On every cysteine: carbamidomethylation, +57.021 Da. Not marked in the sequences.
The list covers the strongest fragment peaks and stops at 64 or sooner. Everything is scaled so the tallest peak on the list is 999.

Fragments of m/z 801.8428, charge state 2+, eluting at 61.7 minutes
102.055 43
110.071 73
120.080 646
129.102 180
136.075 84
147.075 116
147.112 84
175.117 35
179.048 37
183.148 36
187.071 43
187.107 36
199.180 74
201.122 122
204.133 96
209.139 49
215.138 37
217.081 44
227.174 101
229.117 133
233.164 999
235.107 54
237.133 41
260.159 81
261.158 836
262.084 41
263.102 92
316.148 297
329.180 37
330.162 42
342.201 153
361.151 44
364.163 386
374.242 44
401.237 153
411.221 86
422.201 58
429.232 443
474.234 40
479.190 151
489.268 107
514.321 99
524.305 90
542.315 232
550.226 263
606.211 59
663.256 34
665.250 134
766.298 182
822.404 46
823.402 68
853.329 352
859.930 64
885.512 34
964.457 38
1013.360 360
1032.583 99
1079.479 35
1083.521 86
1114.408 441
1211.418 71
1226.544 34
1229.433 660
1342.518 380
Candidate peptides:
- FLLDTCSTDADCGK: 99%
Modifications: only the fixed ones; Formula: C65H103N17O26S2; Calculated monoisotopic mass: 1601.6702 Da; Precursor mass error: +0.6 ppm; Bond coverage: 12 of 13; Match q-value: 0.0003; From protein: Uncharacterized protein LOC116296195 (LOC116296195, A0A6P8I5M2); Residues: 33-46; Measured neutral mass: 1601.671 Da; Residues the ladder does not order: F1-L2
Matched peaks: imm F at 120.080 | y1-H2O+ at 129.102 | y1+ at 147.112 | internal-DA at 187.071 | y2-NH3+ at 187.107 | internal-LL-CO at 199.180 | internal-LD-CO at 201.122 | y2+ at 204.133 | internal-DT at 217.081 | internal-LL at 227.174 | internal-LD at 229.117 | a2+ at 233.164 | b2+ at 261.158 | internal-TC at 262.084 | internal-LDT at 330.162 | internal-LLD at 342.201 | y3+ at 364.163 | b3+ at 374.242 | y4+ at 479.190 | b4+ at 489.268 | y5+ at 550.226 | y11-H2O++ at 606.211 | y6+ at 665.250 | y7+ at 766.298 | y8+ at 853.329 | y9+ at 1013.360 | y10+ at 1114.408 | y11-H2O+ at 1211.418 | y11+ at 1229.433 | y12+ at 1342.518

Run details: The sample was prepared from Actinia fragacea. Recorded for this sample: extract: SDT buffer protein extract, trypsin digest. Cleaved with trypsin. Instrument used: Q Exactive HF.